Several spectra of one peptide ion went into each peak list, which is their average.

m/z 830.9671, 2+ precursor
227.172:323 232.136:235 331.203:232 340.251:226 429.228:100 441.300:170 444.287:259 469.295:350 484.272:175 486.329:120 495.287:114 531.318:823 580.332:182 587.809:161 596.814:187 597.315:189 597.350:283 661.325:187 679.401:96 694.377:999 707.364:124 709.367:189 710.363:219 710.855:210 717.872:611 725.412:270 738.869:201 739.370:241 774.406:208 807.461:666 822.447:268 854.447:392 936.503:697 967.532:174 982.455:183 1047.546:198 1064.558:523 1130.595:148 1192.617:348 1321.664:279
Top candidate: LLLEQQELYSIVGR
Estimated probability: 99%
Other contenders: n/a
Modified residues: none
Theoretical neutral mass: 1659.9196 Da
Explained intensity: 86%
Order not shown by the fragments: G13-R14
Peak identities:
227.172 323 b2
232.136 235 y2
331.203 232 y3
340.251 226 b3
429.228 100 ?
441.300 170 a4
444.287 259 y4
469.295 350 b4
484.272 175 int LLEQ
486.329 120 ?
495.287 114 ?
531.318 823 y5
580.332 182 b5-NH3
587.809 161 y10-H2O^2
596.814 187 y10^2
597.315 189 y10^2 isotope
597.350 283 b5
661.325 187 y11^2
679.401 96 ?
694.377 999 y6
707.364 124 ?
709.367 189 y12-NH3^2
710.363 219 ?
710.855 210 ?
717.872 611 y12^2
725.412 270 b6
738.869 201 ?
739.370 241 ?
774.406 208 y13^2
807.461 666 y7
822.447 268 precursor-NH3^2
854.447 392 b7
936.503 697 y8
967.532 174 b8
982.455 183 ?
1047.546 198 y9-NH3
1064.558 523 y9
1130.595 148 b9
1192.617 348 y10
1321.664 279 y11

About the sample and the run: Organism of origin: Zea mays. Fragment ions were generated by CID.